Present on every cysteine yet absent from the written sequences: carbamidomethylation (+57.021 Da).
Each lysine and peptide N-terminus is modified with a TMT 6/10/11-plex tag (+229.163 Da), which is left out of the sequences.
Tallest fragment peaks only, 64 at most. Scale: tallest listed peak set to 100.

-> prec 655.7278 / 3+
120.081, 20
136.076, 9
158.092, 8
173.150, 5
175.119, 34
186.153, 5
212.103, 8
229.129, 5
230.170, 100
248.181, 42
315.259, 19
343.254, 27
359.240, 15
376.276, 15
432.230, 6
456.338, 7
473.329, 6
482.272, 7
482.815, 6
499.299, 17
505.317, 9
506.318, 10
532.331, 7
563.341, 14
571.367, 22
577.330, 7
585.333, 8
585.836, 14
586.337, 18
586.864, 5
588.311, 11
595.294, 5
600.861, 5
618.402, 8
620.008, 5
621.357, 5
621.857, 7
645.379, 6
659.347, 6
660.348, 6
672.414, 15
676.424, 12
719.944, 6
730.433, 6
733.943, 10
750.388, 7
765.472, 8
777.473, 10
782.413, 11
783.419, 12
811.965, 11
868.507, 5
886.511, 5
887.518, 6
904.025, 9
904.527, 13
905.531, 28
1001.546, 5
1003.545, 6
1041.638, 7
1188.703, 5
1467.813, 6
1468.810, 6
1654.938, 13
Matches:
1. IYGLTFGQKPNLR, probability 99%
Modified residues: only the fixed ones | Elemental formula: C86[13C]8H151N21[15N]2O22 | Calculated monoisotopic mass: 1964.1613 Da | Precursor mass error: +0.1 ppm | Backbone bonds with an ion: 8 of 12 | Protein: Podocan (PODN, Q7Z5L7) | Organism: Homo sapiens | Neutral mass: 1964.162 Da | Order taken from the database: G7-K9, P10-L12
Peak identities: 120.081 is imm(F), 136.076 is imm(Y), 158.092 is y1-NH3, 175.119 is y1, 230.170 is cleaved tag, 315.259 is a1, 343.254 is b1, 482.272 is y4-NH3, 499.299 is y4, 506.318 is b2, 563.341 is b3, 586.337 is y8-NH3^2, 645.379 is y9^2, 676.424 is b4, 730.433 is y11^2, 733.943 is b9^2, 777.473 is b5, 811.965 is y12^2, 887.518 is b12-NH3^2, 1041.638 is y7, 1188.703 is y8

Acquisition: The analysed material came from Homo sapiens. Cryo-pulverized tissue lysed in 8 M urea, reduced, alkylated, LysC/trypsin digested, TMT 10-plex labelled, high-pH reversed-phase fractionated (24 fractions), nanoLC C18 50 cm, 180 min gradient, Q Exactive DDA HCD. Recorded for this sample: material: lung tissue; clinical group: never-smoker lung adenocarcinoma without EGFR or ALK alteration; extract: tryptic peptides, high-pH reversed-phase fraction, global proteome; fraction: 9. Protease: trypsin. Instrument = Q Exactive; fragmentation = HCD.